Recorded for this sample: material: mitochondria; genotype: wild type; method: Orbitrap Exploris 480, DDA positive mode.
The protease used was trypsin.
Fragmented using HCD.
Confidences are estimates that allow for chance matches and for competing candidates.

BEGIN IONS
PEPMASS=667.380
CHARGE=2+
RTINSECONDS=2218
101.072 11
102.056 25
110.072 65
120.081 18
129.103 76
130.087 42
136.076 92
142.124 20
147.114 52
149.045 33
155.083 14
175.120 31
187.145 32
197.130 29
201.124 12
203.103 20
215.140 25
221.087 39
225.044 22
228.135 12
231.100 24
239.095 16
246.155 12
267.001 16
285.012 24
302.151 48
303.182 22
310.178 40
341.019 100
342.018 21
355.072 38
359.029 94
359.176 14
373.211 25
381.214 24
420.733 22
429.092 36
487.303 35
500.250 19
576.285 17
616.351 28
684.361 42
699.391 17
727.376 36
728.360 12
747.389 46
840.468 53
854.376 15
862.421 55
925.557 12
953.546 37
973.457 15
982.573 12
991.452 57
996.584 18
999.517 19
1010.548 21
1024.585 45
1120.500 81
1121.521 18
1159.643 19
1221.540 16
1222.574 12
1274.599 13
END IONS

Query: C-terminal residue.
K, lysine.

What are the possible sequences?
LRDDQVLLAYK
P(correct): 99%
Other contenders: none found

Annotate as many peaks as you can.
147.11 y1, 310.18 y2, 381.21 y3, 500.25 b4, 727.38 b6, 840.47 b7, 420.73 b7 2+, 953.55 b8, 1024.59 b9, 129.10 y1-H2O, 130.09 y1-NH3, 925.56 a8, 996.58 a9, 101.07 Imm-Q, 136.08 Imm-Y
Probably mixed in: LTEEDMEAIGAR/2 at m/z 667.82, with 175.12 y1, 215.14 b2, 246.16 y2, 303.18 y3, 487.30 y5, 747.39 y7, 991.45 y9, 1120.50 y10